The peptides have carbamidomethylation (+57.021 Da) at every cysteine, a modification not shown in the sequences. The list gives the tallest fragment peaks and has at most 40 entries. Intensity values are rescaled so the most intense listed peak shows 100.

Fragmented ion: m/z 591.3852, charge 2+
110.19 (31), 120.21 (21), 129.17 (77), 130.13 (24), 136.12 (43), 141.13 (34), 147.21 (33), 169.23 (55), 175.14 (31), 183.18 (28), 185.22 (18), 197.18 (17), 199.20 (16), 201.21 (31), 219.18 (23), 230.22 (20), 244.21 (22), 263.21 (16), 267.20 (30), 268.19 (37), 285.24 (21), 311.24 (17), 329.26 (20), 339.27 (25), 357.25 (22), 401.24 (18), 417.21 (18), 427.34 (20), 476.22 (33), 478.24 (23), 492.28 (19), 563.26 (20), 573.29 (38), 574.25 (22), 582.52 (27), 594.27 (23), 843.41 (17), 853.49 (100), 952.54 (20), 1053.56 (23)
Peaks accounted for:
| m/z | ion |
|---|---|
| 147.21 | y1 +K |
| 853.49 | y8 |
| 427.34 | y8^2 |
| 952.54 | y9 +V |
| 1053.56 | y10 +T |
| 230.22 | b2 +KT |
| 329.26 | b3 +V |
| 129.17 | y1-H2O |
| 311.24 | b3-H2O |
| 582.52 | parent-H2O^2 |
Leading candidate: KTVPLIQAALK (strong, 90%)
Formula: C55H100N14O14 | Calculated monoisotopic mass: 1180.7543 Da | Precursor error: +1.3 ppm | Matched intensity: 31% | Bonds covered: 4 of 10 | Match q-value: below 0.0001 | Precursor neutral mass: 1180.756 Da | Order not fixed by the main ion series: P4-L10

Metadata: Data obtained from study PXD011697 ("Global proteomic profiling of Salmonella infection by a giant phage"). The sample material stems from Salmonella phage SPN3US. Sample details: material: cells; medium: M9CA medium with glucose. Cleaved with trypsin. Run on Orbitrap Fusion Lumos. The fragment scans are low resolution (about ±0.5 m/z).